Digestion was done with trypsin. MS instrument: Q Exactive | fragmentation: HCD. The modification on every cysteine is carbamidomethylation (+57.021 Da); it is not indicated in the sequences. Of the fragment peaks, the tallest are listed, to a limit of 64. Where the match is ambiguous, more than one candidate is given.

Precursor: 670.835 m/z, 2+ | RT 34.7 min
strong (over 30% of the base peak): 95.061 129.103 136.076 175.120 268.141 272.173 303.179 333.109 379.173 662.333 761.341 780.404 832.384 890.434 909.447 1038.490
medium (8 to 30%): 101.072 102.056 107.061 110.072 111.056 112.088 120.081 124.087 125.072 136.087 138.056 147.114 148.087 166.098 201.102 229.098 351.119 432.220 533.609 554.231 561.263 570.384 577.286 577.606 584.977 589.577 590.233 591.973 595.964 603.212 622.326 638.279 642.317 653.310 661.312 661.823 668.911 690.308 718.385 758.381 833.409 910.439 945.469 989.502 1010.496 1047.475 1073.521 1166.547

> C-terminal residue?
Residue: arginine (R).

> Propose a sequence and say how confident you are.
[Gln->pyro-Glu]-QRQLAAEEEQR (very high)

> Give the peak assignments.
101.072 (Imm-Q) | 102.056 (Imm-E) | 112.088 (Imm-R-NH3) | 175.120 (y(1)) | 268.141 (b(2)) | 303.179 (y(2)) | 379.173 (b(3)-NH3) | 432.220 (y(3)) | 561.263 (y(4)) | 661.823 (precursor-H2O++) | 690.308 (y(5)) | 761.341 (y(6)) | 780.404 (b(7)) | 832.384 (y(7)) | 909.447 (b(8)) | 945.469 (y(8)) | 1010.496 (a(9)) | 1038.490 (b(9)) | 1073.521 (y(9)) | 1166.547 (b(10))

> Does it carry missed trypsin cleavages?
Cleavage did not occur after R2; the total is 1.